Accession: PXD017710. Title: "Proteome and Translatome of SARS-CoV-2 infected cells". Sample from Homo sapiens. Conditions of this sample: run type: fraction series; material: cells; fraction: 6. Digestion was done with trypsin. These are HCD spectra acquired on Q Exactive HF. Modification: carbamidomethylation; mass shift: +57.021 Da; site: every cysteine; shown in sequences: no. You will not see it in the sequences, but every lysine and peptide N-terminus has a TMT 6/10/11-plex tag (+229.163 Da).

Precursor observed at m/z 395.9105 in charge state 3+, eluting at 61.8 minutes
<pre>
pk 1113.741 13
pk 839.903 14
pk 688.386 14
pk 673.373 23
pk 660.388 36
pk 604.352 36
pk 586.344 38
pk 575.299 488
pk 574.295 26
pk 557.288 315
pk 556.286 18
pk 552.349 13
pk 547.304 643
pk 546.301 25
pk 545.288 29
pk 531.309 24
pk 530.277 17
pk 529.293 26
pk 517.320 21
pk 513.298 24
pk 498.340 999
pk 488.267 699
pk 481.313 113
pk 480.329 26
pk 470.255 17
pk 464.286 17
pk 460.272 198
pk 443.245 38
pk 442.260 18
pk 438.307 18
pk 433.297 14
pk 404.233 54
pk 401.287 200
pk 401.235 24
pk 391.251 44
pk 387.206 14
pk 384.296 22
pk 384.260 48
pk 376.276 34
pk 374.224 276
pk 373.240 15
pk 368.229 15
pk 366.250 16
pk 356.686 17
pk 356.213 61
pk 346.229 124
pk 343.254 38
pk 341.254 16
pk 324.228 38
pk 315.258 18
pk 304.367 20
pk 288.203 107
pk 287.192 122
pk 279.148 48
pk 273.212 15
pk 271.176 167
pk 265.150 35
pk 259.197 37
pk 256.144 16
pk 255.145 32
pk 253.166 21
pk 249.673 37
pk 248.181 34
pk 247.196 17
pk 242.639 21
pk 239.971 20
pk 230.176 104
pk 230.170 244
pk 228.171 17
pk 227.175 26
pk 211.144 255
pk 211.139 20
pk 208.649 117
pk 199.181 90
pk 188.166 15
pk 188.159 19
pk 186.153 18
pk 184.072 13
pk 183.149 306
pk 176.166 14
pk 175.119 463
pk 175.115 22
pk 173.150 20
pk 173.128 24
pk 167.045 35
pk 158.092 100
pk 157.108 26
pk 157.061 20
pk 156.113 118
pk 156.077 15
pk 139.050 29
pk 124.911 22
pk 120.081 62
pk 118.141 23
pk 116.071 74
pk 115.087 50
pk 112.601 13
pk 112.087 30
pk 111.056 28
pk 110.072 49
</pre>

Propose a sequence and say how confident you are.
{"GSNSLPLLR": 0.99}

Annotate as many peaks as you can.
  175.119 y1
  288.203 y2
  401.287 y3
  498.340 y4
  249.673 y4++
  287.192 b1
  374.224 b2
  488.267 b3
  575.299 b4
  688.386 b5
  157.108 y1-H2O
  158.092 y1-NH3
  271.176 y2-NH3
  384.260 y3-NH3
  480.329 y4-H2O
  481.313 y4-NH3
  356.213 b2-H2O
  470.255 b3-H2O
  557.288 b4-H2O
  259.197 a1
  346.229 a2
  460.272 a3
  547.304 a4
  660.388 a5
  183.149 int LP-CO
  199.181 int LL-CO
  211.144 int LP
  227.175 int LL
  324.228 int LPL
  112.087 R-NH3 immonium
  230.170 cleaved tag